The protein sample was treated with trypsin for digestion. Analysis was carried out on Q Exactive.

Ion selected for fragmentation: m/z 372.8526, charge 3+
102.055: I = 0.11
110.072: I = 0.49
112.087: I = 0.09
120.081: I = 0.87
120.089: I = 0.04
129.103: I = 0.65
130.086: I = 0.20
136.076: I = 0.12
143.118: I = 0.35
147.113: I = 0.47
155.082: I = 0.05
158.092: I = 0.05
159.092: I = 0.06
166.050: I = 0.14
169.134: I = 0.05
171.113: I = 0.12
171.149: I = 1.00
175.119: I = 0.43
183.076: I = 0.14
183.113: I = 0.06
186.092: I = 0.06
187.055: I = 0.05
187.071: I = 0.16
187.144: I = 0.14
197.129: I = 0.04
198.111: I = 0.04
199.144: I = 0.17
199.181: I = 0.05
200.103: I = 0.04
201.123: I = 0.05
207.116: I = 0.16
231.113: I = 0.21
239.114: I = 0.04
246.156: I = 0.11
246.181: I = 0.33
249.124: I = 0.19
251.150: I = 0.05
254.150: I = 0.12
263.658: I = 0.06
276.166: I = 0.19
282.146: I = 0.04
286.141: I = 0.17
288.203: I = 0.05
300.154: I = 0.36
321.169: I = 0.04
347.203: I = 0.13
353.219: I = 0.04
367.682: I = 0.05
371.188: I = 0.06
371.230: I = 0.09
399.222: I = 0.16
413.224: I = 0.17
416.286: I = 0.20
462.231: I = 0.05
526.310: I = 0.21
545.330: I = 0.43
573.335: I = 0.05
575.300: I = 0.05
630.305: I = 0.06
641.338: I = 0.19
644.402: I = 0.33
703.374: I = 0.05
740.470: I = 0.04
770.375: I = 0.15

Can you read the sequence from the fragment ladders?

The 3+ precursor ion, m/z 372.8526, has neutral mass 1115.536 Da.

Reading the y ions from the C-terminus, with water plus a proton (19.018) as the start:
y1 175.119: +156.101 = R
y2 276.166: +101.047 = T
y3 413.224: +137.058 = H
y4 526.310: +113.086 = L/I
y5 641.338: +115.028 = D
y6 770.375: +129.037 = E
Subtract the last y ion from the whole peptide (MH+): 346.17 = a stretch of undetermined residues

Together the steps give [346.17 Da]EDLHTR, with each open stretch written as its mass. Any L could be I.

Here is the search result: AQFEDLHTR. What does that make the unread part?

346.17 = AQF (calculated 346.164)
Calculated mass 1115.536 Da; observed 1115.536 Da.

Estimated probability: 99%
Assignments: 120.08 imm F, 110.07 imm H, 175.12 y1, 526.31 y4, 276.17 y2, 641.34 y5, 413.22 y3, 207.12 y3²⁺, 770.38 y6, 183.08 b2-NH3, 102.06 imm E, 112.09 imm R-NH3, 263.66 y4²⁺, 158.09 y1-NH3, 198.11 y3-H2O²⁺, 200.10 b2, 321.17 y5²⁺